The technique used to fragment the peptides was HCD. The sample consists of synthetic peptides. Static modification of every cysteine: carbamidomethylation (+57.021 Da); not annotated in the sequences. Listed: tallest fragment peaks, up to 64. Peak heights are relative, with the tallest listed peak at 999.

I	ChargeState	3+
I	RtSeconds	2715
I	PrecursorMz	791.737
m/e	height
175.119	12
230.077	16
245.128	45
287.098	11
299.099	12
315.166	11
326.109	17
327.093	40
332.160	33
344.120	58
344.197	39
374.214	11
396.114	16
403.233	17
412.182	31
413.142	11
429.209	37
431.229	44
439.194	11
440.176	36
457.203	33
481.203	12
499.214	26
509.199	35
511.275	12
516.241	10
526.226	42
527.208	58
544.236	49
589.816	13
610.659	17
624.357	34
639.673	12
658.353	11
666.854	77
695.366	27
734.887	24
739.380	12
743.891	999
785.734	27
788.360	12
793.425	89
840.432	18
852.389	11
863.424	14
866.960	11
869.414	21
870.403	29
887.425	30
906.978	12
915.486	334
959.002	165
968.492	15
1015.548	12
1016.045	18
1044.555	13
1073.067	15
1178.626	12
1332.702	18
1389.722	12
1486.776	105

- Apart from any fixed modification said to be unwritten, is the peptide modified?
  Modifications to report: none.

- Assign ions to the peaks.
  * 175.119 = y1
* 230.077 = b2
* 245.128 = PF internal
* 287.098 = b3
* 315.166 = GGLS internal
* 326.109 = b4-H2O
* 327.093 = b4-NH3
* 332.160 = SPF internal
* 344.120 = b4
* 344.197 = PFV internal
* 374.214 = y3
* 429.209 = a5
* 431.229 = SPFV internal
* 439.194 = b5-H2O
* 440.176 = b5-NH3
* 457.203 = b5
* 511.275 = y4
* 516.241 = a6
* 526.226 = b6-H2O
* 527.208 = b6-NH3
* 544.236 = b6
* 589.816 = y10 2+
* 624.357 = y5
* 666.854 = y12 2+
* 695.366 = y13 2+
* 734.887 = y14-H2O 2+
* 739.380 = y6
* 743.891 = y14 2+
* 785.734 = parent-H2O 3+
* 788.360 = b8
* 793.425 = y15 2+
* 840.432 = y7
* 866.960 = y16 2+
* 869.414 = b9-H2O
* 870.403 = b9-NH3
* 887.425 = b9
* 906.978 = y17-NH3 2+
* 915.486 = y17 2+
* 959.002 = y18 2+
* 968.492 = y8
* 1015.548 = y19 2+
* 1016.045 = y19 2+ isotope
* 1178.626 = y10
* 1332.702 = y12
* 1389.722 = y13
* 1486.776 = y14

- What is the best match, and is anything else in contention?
  DNGGLSPFVPGPGPLQTDLHAQR
Confidence: confident, 99%

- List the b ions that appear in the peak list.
  b2, b3, b4, b5, b6, b8 and b9.